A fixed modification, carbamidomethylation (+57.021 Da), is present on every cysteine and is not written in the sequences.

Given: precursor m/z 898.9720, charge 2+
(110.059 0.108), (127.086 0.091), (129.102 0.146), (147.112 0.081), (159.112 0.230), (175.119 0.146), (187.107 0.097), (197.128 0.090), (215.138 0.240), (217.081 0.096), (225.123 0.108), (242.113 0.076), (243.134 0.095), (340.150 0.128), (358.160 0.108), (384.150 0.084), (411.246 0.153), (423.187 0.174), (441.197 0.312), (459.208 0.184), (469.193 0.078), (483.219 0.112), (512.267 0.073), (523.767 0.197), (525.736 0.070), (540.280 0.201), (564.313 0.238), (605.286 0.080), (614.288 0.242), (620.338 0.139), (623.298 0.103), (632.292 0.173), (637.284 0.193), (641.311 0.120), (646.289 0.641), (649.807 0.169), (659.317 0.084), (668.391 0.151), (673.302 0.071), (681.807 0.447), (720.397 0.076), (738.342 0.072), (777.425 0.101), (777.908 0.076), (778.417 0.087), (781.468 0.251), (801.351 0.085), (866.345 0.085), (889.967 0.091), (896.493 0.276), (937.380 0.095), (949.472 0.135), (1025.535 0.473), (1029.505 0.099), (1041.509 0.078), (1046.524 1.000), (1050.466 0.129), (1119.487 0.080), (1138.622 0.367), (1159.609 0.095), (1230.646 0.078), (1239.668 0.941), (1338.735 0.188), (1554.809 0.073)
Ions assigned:
y1	175.119
a2	215.138
int(DT)	217.081
b2-H2O	225.123
b2	243.134
b3-H2O	340.150
b3	358.160
y3	411.246
b4-H2O	441.197
b4	459.208
y10 2+	620.338
b6-H2O	641.311
b6	659.317
y12 2+	720.397
y13 2+	777.908
y6	781.468
precursor-H2O 2+	889.967
y7	896.493
y8	1025.535
y9	1138.622
y10	1239.668
y11	1338.735
y13	1554.809
Interpretation: ELDTVTLEDIKEHVR, 99%
Modifications: none
Elemental formula: C77H129N21O28
Cleavages seen: 10 of 14
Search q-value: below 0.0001
Protein's organism: Mus musculus
Precursor neutral mass: 1795.929 Da
Order not fixed by the main ion series: E1-L2, I10-E12, H13-V14

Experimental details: The analysed material came from Mus musculus. The study asks how changes in global protein synthesis rates alter protein degradation and dilution rates in mammalian cells. It combines live-cell imaging and modelling with label-free proteomics of mouse fibroblasts (NIH/3T3) and mouse embryonic stem cells (CGR8) treated with cycloheximide or DMSO vehicle. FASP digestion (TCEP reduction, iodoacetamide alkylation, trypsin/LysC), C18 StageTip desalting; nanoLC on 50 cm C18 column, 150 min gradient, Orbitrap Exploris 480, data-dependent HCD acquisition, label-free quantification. The sample was digested using trypsin. The mass spectrometer used was Orbitrap Exploris 480, with HCD as the fragmentation method.